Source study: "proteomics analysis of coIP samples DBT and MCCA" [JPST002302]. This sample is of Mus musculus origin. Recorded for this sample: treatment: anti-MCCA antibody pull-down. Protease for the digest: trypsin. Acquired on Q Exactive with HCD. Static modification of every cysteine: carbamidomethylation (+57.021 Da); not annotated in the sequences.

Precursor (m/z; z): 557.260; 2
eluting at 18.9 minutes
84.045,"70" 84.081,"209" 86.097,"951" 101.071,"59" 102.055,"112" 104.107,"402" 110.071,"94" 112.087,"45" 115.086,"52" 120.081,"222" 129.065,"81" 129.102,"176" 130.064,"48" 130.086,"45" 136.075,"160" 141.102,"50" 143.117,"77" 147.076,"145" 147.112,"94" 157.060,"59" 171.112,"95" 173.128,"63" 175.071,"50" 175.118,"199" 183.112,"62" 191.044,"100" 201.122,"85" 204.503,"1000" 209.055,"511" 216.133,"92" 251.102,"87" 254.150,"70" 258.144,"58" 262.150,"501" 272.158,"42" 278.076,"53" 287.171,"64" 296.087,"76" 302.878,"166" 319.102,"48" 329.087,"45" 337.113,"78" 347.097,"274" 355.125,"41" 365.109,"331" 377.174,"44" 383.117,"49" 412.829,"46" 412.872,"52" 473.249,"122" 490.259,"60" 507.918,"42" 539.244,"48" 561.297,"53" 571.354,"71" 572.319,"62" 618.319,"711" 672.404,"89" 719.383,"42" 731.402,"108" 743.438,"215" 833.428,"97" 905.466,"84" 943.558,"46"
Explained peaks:
* 175.118 = y1
* 262.150 = y2
* 377.174 = y3
* 490.259 = y4
* 561.297 = y5
* 618.319 = y6
* 731.402 = y7
* 905.466 = y9
* 209.055 = b2
* 296.087 = b3
* 383.117 = b4
* 191.044 = b2-H2O
* 278.076 = b3-H2O
* 365.109 = b4-H2O
* 101.071 = internal-GA-CO
* 129.065 = internal-GA
* 143.117 = internal-IG-CO
* 147.076 = internal-SS-CO
* 157.060 = internal-SS-H2O
* 171.112 = internal-IG
* 173.128 = internal-SI-CO
* 175.071 = internal-SS
* 183.112 = internal-SI-H2O
* 201.122 = internal-SI
* 258.144 = internal-SIG
* 86.097 = imm(L/I)
* 112.087 = imm(R-NH3)
Shortlist: {"EGSSIGAIDSR + a sodium ion in place of a proton (+21.982 Da) (site open)": 0.90}
From protein: Citrate synthase, mitochondrial (Cs, Q9CZU6)
Organism: Mus musculus
Neutral mass: 1112.505 Da